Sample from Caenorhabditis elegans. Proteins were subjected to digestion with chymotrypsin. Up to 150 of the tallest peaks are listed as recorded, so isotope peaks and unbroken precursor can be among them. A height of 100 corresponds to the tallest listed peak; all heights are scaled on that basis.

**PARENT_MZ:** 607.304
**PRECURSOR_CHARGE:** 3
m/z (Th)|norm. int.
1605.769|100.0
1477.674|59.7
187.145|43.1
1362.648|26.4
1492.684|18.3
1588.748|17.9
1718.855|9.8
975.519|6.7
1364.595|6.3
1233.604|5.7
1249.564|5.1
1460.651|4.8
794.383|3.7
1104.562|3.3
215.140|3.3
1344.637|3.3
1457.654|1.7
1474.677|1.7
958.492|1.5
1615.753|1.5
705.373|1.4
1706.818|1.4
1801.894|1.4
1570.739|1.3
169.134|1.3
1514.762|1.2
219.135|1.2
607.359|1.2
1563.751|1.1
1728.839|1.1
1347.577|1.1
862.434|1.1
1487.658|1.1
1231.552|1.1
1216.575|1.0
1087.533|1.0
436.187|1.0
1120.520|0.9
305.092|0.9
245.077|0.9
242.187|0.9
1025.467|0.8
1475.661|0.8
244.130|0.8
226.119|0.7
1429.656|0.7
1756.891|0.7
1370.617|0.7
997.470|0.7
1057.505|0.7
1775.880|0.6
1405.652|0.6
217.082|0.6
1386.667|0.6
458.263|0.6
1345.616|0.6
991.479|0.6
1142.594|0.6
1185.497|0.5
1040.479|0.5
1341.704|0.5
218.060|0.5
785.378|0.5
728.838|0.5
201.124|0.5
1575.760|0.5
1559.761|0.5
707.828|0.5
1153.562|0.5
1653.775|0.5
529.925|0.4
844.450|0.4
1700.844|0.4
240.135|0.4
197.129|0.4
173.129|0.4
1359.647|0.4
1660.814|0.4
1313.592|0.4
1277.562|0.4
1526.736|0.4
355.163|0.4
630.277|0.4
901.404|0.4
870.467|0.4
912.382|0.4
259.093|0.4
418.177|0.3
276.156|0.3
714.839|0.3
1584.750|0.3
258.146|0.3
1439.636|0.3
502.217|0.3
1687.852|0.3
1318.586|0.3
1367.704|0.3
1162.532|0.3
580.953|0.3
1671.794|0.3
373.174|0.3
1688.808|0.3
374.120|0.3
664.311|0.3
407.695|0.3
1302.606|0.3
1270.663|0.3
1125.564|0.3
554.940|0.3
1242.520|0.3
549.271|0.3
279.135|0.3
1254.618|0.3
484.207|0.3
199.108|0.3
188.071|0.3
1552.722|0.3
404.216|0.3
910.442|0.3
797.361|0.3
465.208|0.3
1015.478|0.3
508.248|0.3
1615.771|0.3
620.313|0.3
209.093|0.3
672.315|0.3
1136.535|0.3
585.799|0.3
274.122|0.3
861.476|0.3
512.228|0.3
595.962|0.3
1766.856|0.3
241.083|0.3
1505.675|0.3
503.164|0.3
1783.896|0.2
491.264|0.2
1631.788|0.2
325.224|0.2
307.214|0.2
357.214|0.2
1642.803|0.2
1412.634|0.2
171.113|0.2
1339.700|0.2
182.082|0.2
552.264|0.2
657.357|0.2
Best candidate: TLKDEEENRRIC[+57.0215]GSL
ID confidence: 99%
Mods: carbamidomethylation on C12
Theoretical neutral mass: 1818.8894 Da
Intensity explained: 79%
Organism: Caenorhabditis elegans
Specificity: one end was not made by the enzyme
Peak labels:
a2: 187.145
b2-H2O: 197.129
y2-H2O: 201.124
b2: 215.140
int. DE-CO: 217.082
int. C[+57.0215]G: 218.060
y2: 219.135
int. EE-H2O: 241.083
int. LK: 242.187
int. KD: 244.130
int. DE: 245.077
y3-H2O: 258.146
int. EE: 259.093
int. IC[+57.0215]: 274.122
y3: 276.156
int. C[+57.0215]GS: 305.092
b3-H2O: 325.224
int. KDE-H2O: 355.163
int. LKD: 357.214
int. KDE: 373.174
int. DEE: 374.120
y4-H2O: 418.177
y4: 436.187
b4: 458.263
int. KDEE: 502.217
int. DEEE: 503.164
y5: 549.271
y6: 705.373
y13-H2O 2+: 794.383
y7-NH3: 844.450
y7: 861.476
y8-NH3: 958.492
y8: 975.519
y9-NH3: 1087.533
y9: 1104.562
y10-NH3: 1216.575
y10: 1233.604
b10-NH3: 1254.618
y11-H2O: 1344.637
y11-NH3: 1345.616
y11: 1362.648
b11-NH3: 1367.704
y12-NH3: 1460.651
y12: 1477.674
b12-H2O: 1526.736
b13-NH3: 1584.750
y13-NH3: 1588.748
y13: 1605.769
a14: 1660.814
b14-NH3: 1671.794
b14: 1688.808
y14-H2O: 1700.844
y14: 1718.855